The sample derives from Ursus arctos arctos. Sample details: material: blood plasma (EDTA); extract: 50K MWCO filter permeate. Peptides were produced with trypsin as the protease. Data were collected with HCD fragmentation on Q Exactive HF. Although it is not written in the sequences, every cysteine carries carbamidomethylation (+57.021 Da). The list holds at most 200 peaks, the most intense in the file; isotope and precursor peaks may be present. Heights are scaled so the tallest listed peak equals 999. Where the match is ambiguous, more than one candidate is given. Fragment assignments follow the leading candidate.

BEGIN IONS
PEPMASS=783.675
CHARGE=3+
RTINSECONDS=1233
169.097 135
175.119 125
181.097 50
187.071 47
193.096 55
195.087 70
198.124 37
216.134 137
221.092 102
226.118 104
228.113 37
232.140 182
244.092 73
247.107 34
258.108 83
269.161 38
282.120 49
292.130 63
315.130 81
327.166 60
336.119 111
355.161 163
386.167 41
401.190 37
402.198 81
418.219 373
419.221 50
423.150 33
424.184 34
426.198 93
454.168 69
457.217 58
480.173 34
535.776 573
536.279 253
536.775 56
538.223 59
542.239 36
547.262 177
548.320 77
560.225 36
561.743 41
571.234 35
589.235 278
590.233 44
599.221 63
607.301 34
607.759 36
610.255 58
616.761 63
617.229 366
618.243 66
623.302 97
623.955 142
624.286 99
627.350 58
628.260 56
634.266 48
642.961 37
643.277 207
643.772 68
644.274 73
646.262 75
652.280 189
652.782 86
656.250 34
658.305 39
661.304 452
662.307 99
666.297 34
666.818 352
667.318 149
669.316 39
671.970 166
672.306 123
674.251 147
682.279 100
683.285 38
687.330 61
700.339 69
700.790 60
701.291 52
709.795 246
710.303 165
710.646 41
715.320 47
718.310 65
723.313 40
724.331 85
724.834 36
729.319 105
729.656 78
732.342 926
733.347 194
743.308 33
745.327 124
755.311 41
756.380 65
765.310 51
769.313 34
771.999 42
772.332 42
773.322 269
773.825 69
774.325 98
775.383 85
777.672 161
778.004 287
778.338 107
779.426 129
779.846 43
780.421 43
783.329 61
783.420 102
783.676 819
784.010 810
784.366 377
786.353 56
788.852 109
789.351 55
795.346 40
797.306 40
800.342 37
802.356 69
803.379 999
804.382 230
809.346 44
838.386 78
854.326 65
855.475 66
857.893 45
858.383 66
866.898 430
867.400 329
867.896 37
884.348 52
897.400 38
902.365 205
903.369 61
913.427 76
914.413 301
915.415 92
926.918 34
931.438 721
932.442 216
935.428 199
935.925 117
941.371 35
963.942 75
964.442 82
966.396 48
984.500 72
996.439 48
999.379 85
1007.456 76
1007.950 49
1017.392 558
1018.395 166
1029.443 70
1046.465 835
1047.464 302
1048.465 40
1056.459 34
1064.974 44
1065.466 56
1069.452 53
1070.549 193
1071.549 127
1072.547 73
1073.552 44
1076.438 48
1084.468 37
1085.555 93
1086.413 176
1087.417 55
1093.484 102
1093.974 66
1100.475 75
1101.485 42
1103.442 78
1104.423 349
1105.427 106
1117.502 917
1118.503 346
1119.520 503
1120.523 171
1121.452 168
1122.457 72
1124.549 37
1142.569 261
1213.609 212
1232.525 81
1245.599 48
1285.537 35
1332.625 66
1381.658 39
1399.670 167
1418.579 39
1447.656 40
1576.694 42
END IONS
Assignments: y1 = 175.12; y2 = 232.14; y3 = 418.22; y4 = 547.26; y5 = 661.30; y6 = 732.34; y7 = 803.38; y7^2 = 402.20; y8 = 931.44; y9 = 1046.47; y10 = 1117.50; y11 = 1245.60; y11^2 = 623.30; y12 = 1332.63; y12^2 = 666.82; y13 = 1447.66; y13^2 = 724.33; y14 = 1576.69; y14^2 = 788.85; y15^2 = 838.39; y16^2 = 866.90; y17^2 = 935.43; y18^2 = 963.94; y19^2 = 1007.46; y19^3 = 671.97; y20^2 = 1064.97; y21^2 = 1093.48; y21^3 = 729.32; b2 = 221.09; b3 = 336.12; b4 = 423.15; b5 = 480.17; b6 = 617.23; b7 = 674.25; b8 = 773.32; b9 = 902.37; b10 = 1017.39; b11 = 1104.42; b12 = 1232.53; b12^2 = 616.76; b13^2 = 652.28; b14 = 1418.58; b14^2 = 709.80; b16^2 = 809.35; b19^2 = 966.40; y3-NH3 = 401.19; y6-NH3 = 715.32; y7-NH3 = 786.35; y8-H2O = 913.43; y8-NH3 = 914.41; y8-H2O^2 = 457.22; y9-NH3 = 1029.44; y10-NH3 = 1100.48; y12-NH3^2 = 658.31; y14-H2O^2 = 779.85; y16-H2O^2 = 857.89; y16-NH3^2 = 858.38; y17-NH3^2 = 926.92; y20-NH3^2 = 1056.46; y21-H2O^2 = 1084.47; b6-H2O = 599.22; b8-H2O = 755.31; b9-H2O = 884.35; b10-H2O = 999.38; b11-H2O = 1086.41; b12-H2O^2 = 607.76; b13-H2O = 1285.54; b13-H2O^2 = 643.28; b14-H2O^2 = 700.79; b15-NH3^2 = 765.31; b16-H2O^2 = 800.34; a2 = 193.10; a6 = 589.24; a7 = 646.26; a8 = 745.33; parent-H2O^3 = 777.67; parent-NH3^3 = 778.00; parent^3 = 783.68; internal AD = 187.07; internal GH = 195.09; internal SK-H2O = 198.12; internal SK = 216.13; internal DQ = 244.09; internal SGH = 282.12; internal ADQ = 315.13; internal ADQA = 386.17; y3 iso1 = 419.22; a6 iso1 = 590.23; b13^2 iso1 = 652.78; y5 iso1 = 662.31; y12^2 iso1 = 667.32; y19^3 iso1 = 672.31; b14-H2O^2 iso1 = 701.29; b14^2 iso1 = 710.30; y13^2 iso1 = 724.83; y21^3 iso1 = 729.66; y6 iso1 = 733.35; b8 iso1 = 774.33; parent-NH3^3 iso1 = 778.34; parent^3 iso1 = 784.01; y14^2 iso1 = 789.35; y7 iso1 = 804.38; y16^2 iso1 = 867.40; y16^2 iso2 = 867.90; b9 iso1 = 903.37; y8-NH3 iso1 = 915.42; y8 iso1 = 932.44; y17^2 iso1 = 935.93; y18^2 iso1 = 964.44; y19^2 iso1 = 1007.95; b10 iso1 = 1018.40; y9 iso1 = 1047.46; y9 iso2 = 1048.47; b11-H2O iso1 = 1087.42; y10-NH3 iso1 = 1101.49; b11 iso1 = 1105.43; y10 iso1 = 1118.50
Possible identities:
1. YGDSGHGVEDSKADQAANEWGR, secure
Modifications: none; Formula: C97H141N31O38; Theoretical neutral mass: 2348.0054 Da; Explained intensity: 72%; Bond coverage: 21 of 21; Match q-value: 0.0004; Stretches of unproven order: none